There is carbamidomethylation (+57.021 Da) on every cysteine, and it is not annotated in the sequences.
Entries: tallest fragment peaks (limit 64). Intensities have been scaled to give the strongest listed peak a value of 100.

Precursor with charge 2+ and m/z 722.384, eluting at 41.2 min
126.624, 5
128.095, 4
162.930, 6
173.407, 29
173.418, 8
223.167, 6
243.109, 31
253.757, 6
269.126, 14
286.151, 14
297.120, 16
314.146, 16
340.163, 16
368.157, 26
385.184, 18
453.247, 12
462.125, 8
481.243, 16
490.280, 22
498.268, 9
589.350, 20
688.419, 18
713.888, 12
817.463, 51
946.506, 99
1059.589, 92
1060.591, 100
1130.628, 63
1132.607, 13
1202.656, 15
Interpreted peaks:
243.109  b3
286.151  a4
297.120  b4-NH3
314.146  b4
368.157  b5-NH3
385.184  b5
481.243  b6-NH3
490.280  y4
498.268  b6
589.350  y5
688.419  y6
817.463  y7
946.506  y8
1059.589  y9
1060.591  y9 M+1
1130.628  y10
Assignment: AGNAALEEVVMALR
Confidence: very high, 99%
Not ruled out: n/a
Modifications: none
Formula: C61H106N18O20S
Monoisotopic mass: 1442.7551 Da
Matched intensity: 80%
Species: Ferrimicrobium acidiphilum
Measured neutral mass: 1442.753 Da

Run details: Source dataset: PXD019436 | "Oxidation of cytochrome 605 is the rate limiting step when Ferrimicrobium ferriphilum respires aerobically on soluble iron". Sample: Ferrimicrobium acidiphilum DSM 19497. Recorded for this sample: strain: DSM 19497; material: cells. Digestion: trypsin. Fragmentation was carried out by HCD, with Orbitrap Fusion as the instrument.